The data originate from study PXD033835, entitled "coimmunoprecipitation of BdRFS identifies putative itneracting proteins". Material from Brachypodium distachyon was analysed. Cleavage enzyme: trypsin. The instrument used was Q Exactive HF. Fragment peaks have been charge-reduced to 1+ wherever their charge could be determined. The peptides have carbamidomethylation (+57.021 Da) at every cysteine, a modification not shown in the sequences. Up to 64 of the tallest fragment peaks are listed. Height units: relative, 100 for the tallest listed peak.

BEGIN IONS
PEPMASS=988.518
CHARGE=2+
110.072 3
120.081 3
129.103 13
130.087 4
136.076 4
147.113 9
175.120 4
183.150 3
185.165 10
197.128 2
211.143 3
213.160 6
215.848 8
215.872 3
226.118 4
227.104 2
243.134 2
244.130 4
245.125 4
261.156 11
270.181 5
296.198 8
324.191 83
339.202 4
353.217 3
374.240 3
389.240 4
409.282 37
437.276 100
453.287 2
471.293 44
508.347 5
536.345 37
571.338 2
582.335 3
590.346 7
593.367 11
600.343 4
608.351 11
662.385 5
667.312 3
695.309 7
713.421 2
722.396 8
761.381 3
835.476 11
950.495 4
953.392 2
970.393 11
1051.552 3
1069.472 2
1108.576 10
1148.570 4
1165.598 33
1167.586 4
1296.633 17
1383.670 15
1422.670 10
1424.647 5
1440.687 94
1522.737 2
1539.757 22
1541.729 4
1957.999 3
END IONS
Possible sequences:
#1 (-17.03)-QIVLVGSMGGTDLNHPLNK (99%)
Modifications: cyclisation to pyroglutamate on the N-terminus | Intensity explained: 86% | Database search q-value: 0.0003 | From protein: NAD(P)-binding domain-containing protein (LOC100824992, I1HMZ2) | Taxon: Brachypodium distachyon | Stretches of unproven order: Q1-V3, T11-D12
Labelled peaks: 110.072 = imm(H), 129.103 = y1-H2O, 130.087 = y1-NH3, 147.113 = y1, 183.150 = internal PL-CO, 185.165 = internal IV-CO, 197.128 = a2, 211.143 = internal PL, 213.160 = internal IV, 244.130 = y2-NH3, 261.156 = y2, 270.181 = internal LVG, 296.198 = a3, 324.191 = b3, 374.240 = y3, 409.282 = a4, 437.276 = b4, 471.293 = y4, 508.347 = a5, 536.345 = b5, 593.367 = b6, 608.351 = y5, 662.385 = b7-H2O, 722.396 = y6, 761.381 = y15-H2O++, 835.476 = y7, 1051.552 = y9, 1108.576 = y10, 1148.570 = y11-NH3, 1165.598 = y11, 1296.633 = y12, 1383.670 = y13, 1422.670 = y14-H2O, 1440.687 = y14, 1522.737 = y15-NH3, 1539.757 = y15